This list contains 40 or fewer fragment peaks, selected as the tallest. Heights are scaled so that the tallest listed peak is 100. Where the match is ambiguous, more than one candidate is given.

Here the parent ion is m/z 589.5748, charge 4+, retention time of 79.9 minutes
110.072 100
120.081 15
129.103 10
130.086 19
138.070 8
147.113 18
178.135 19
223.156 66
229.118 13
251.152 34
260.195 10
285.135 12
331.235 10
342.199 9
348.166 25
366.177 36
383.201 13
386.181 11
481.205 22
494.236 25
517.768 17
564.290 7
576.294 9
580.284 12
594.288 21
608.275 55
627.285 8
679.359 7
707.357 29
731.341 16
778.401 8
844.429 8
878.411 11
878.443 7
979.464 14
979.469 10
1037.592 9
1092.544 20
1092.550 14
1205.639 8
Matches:
1) HIDQNVLTFHIDHLDLLAIK, 90%
Theoretical neutral mass: 2354.2747 Da
Share of listed intensity explained: 69%
Backbone bonds with an ion: 9 of 19
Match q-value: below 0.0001
Explained peaks:
110.072 → immonium H
120.081 → immonium F
129.103 → y1-H2O
130.086 → y1-NH3
147.113 → y1
223.156 → a2
229.118 → internal ID
251.152 → b2
260.195 → y2
285.135 → internal FH
331.235 → y3
348.166 → b3-H2O
366.177 → b3
386.181 → internal TFH
481.205 → internal DHLD
494.236 → b4
580.284 → a5
608.275 → b5
707.357 → b6
1037.592 → y9

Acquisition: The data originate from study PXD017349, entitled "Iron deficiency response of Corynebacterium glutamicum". Derived from Corynebacterium glutamicum ATCC 13032. Recorded for this sample: strain: ATCC 13032; genotype: wild type; material: cells; medium: glucose minimal medium; time: late exponential phase; treatment: regular iron; dose: 36 µM iron. The digestion used trypsin. Tandem mass spectra were obtained on TripleTOF 6600.